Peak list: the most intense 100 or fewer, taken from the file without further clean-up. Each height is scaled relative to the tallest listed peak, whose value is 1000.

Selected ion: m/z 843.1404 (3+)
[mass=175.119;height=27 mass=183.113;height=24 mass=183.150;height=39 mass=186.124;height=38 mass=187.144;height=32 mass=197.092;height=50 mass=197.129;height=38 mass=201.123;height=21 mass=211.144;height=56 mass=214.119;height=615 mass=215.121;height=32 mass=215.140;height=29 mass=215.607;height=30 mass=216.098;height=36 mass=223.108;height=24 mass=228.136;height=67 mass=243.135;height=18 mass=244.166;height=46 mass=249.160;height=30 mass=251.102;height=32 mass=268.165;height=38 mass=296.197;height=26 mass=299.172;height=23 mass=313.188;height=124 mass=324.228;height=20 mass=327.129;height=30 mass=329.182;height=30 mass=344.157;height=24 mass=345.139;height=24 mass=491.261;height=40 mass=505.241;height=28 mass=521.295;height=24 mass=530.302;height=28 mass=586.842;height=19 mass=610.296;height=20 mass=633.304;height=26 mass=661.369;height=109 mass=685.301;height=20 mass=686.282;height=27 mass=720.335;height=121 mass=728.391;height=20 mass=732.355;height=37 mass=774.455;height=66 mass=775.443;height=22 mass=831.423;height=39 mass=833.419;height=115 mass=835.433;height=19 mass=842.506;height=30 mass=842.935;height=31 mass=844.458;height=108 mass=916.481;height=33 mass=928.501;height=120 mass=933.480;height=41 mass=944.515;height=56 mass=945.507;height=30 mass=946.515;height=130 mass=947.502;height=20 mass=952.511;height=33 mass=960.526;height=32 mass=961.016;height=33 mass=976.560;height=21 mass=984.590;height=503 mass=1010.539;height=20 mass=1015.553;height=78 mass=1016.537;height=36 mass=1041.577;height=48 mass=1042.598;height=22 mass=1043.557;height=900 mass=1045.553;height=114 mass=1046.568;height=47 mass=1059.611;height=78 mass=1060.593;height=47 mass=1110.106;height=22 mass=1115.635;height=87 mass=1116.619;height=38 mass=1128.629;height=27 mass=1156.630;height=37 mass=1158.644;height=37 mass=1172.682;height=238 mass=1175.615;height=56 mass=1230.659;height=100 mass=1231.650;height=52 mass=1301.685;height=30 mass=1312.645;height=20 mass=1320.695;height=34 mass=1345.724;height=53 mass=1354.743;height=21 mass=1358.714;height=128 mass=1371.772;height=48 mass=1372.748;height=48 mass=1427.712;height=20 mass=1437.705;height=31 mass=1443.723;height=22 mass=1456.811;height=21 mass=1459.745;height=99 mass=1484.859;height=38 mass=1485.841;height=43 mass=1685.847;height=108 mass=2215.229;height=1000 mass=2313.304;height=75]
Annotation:
y2	244.166
y4	505.241
y5	633.304
y6	720.335
y7	833.419
y9	1043.557
y18++	960.526
y21	2215.229
b2	214.119
b3	313.188
b14	1371.772
b15	1484.859
y8-H2O	928.501
b2-NH3	197.092
b14-NH3	1354.743
a2	186.124
int IS-H2O	183.113
int IP-CO	183.150
int IT-CO	187.144
int VP	197.129
int IS	201.123
int IP	211.144
int IT	215.140
int SQ	216.098
int VPV	296.197
int IIP	324.228
int ISQ	329.182
b2 isotope	215.121
Candidate: VNVPVVGGH[Carbamidomethyl]AGITIIPLISQC[Carbamidomethyl]TPK (65%)

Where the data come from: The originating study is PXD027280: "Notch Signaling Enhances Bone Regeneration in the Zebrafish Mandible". The sample was prepared from Danio rerio. The study asks how Notch signaling affects bone regeneration after mandibular injury in zebrafish, using pharmacological Notch inhibition and conditional transgenic Notch stimulation. Proteomics of the regenerating mandible tissue was used to examine how Notch shapes the metabolic landscape of the callus. The protease here was trypsin. What were the spectra measured on? Q Exactive HF. Where isotope peaks gave a fragment's charge, it was converted to its singly charged m/z.